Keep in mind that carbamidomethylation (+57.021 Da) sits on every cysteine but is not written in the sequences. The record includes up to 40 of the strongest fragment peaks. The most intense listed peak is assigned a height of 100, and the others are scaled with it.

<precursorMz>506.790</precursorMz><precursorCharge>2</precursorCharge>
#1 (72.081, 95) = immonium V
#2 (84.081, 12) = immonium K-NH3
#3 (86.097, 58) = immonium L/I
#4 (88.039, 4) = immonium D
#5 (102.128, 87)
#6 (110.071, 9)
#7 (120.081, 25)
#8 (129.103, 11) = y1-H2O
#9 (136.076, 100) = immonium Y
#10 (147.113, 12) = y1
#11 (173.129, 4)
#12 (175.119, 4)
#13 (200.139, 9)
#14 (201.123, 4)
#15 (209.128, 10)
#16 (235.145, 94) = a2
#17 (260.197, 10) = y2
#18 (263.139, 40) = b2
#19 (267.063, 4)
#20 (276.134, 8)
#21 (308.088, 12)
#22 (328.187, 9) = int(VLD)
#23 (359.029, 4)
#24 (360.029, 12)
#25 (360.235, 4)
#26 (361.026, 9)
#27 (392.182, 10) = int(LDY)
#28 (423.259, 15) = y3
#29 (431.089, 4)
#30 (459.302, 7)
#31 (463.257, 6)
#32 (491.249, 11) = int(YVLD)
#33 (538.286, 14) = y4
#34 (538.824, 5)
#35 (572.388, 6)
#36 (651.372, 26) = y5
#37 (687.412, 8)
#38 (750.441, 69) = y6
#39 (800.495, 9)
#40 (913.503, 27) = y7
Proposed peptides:
#1 VYVLDYLK (confident)
Modified residues: none; Formula: C50H77N9O13; Calculated monoisotopic mass: 1011.5641 Da; Specificity: one end was not made by the enzyme; Order taken from the database: none

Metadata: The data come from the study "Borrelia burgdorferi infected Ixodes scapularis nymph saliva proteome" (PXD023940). Saliva collected into 2% pilocarpine-PBS; about 2 µg protein digested in-solution with trypsin in 2 M urea, reduced with TCEP, alkylated with iodoacetamide; nanoflow LC-MS/MS on a Q Exactive; spectral counting (NSAF). Proteins were digested with trypsin. The mass spectrometer used for acquisition was Q Exactive.